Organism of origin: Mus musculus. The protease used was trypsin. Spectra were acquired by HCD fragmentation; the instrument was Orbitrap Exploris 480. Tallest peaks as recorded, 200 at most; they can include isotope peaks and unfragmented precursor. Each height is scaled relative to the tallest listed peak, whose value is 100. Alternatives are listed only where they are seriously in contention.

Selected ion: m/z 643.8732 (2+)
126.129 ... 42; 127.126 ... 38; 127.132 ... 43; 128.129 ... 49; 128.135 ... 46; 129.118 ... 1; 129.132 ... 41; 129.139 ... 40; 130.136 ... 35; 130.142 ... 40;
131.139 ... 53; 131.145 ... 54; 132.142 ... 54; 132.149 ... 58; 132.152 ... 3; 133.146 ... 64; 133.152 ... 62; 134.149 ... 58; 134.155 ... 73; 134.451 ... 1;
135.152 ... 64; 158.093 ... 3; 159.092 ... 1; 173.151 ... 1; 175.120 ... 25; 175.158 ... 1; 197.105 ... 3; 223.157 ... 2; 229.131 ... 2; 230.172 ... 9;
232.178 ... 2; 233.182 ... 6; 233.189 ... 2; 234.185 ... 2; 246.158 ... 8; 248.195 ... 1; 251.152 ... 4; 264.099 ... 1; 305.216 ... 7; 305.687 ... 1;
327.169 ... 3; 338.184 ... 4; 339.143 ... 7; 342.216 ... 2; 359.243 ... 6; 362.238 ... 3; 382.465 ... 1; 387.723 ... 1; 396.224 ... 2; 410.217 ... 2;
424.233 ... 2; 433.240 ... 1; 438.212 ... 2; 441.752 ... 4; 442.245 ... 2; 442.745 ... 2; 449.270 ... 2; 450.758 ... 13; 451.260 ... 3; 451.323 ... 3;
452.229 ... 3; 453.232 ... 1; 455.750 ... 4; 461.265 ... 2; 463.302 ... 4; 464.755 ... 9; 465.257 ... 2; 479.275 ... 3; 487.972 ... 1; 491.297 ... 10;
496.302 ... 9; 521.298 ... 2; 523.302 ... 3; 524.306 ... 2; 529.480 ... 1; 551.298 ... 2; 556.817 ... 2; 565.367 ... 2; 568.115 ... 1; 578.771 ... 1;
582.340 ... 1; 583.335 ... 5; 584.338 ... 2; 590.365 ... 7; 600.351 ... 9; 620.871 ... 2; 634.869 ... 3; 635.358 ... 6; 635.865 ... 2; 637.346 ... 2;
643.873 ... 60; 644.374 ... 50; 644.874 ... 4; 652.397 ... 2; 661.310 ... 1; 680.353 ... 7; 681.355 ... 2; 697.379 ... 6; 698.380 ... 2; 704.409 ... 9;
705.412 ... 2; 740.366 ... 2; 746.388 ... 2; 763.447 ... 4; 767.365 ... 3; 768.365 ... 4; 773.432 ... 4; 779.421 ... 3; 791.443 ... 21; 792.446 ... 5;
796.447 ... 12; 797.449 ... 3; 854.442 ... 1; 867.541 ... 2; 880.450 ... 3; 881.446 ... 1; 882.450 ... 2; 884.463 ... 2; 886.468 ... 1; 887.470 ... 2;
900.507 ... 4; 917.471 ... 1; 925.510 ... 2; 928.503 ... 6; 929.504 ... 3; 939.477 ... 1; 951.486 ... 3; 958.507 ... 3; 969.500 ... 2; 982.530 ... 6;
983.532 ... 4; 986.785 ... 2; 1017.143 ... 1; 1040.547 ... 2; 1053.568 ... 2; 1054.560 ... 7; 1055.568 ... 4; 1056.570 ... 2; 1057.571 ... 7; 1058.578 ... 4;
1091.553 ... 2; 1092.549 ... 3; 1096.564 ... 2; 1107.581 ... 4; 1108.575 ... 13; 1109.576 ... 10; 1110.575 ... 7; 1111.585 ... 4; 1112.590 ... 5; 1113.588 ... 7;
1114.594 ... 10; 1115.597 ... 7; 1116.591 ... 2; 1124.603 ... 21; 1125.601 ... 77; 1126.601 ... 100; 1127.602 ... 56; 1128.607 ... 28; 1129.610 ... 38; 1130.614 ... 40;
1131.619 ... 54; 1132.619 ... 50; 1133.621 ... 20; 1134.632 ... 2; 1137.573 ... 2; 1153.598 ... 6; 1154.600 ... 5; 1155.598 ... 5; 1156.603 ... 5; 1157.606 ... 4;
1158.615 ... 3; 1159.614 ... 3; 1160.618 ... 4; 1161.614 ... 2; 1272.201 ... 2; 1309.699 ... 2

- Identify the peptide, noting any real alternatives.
  #1 [TMTpro]-WVNSHLAR, 0.99

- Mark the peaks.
  126.129 reporter ion, 127.126 reporter ion, 127.132 reporter ion, 128.129 reporter ion, 128.135 reporter ion, 129.132 reporter ion, 129.139 reporter ion, 130.136 reporter ion, 130.142 reporter ion, 131.139 reporter ion, 131.145 reporter ion, 132.142 reporter ion, 132.149 reporter ion, 132.152 reporter ion, 133.146 reporter ion, 133.152 reporter ion, 134.149 reporter ion, 134.155 reporter ion, 135.152 reporter ion, 158.093 y1-NH3+, 159.092 immonium W, 175.120 y1+, 229.131 y2-NH3+, 246.158 y2+, 305.216 cleaved tag, 338.184 int. SHL, 339.143 int. NSH, 342.216 y3-NH3+, 359.243 y3+, 438.212 int. VNSH, 452.229 int. NSHL, 453.232 int. NSHL isotope, 455.750 b5-H2O++, 463.302 a1+, 464.755 b5++, 465.257 b5++ isotope, 479.275 y4-NH3+, 491.297 b1+, 496.302 y4+, 521.298 b6++, 556.817 b7++, 583.335 y5+, 584.338 y5+ isotope, 590.365 b2+, 634.869 precursor-H2O++, 635.358 precursor-NH3++, 635.865 precursor-NH3++ isotope, 643.873 precursor++, 644.374 precursor++ isotope, 644.874 precursor++ 2nd isotope, 680.353 y6-NH3+, 681.355 y6-NH3+ isotope, 697.379 y6+, 698.380 y6+ isotope, 704.409 b3+, 705.412 b3+ isotope, 763.447 a4+, 773.432 b4-H2O+, 779.421 y7-NH3+, 791.443 b4+, 792.446 b4+ isotope, 796.447 y7+, 797.449 y7+ isotope, 900.507 a5+, 928.503 b5+, 929.504 b5+ isotope

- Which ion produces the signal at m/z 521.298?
  The signal at m/z 521.298 is annotated b6++: the first 6 residues (WVNSHL), charge 2+.

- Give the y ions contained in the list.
  y1, y2, y3, y4, y5, y6 and y7.

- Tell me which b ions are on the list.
  b1, b2, b3, b4, b5, b6 and b7.

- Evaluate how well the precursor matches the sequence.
  Calc. m/z 643.8681, error +8.0 ppm.